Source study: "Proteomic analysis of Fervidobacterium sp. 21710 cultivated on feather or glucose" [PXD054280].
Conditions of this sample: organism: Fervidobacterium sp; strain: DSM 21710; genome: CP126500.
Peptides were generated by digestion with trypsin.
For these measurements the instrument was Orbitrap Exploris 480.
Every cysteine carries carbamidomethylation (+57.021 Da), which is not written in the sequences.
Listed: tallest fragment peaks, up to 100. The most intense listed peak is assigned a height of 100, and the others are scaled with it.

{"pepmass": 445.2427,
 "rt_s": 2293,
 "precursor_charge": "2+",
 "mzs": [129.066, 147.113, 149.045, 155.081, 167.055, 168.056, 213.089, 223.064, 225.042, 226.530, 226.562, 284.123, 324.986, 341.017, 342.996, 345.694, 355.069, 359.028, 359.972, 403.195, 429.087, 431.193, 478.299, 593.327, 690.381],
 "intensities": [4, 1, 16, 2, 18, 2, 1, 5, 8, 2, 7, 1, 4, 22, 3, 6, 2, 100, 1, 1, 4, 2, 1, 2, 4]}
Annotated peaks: b(2) (129.066) | y(1) (147.113) | y(6)++ (345.694) | y(4) (478.299) | y(5) (593.327) | y(6) (690.381)
Peptide: AGAPDAFIK
Est. probability: 0.90
Modified residues: none
Molecular formula: C41H64N10O12
Theoretical neutral mass: 888.4705 Da
Mass error: +0.4 ppm
Bonds covered: 5 of 8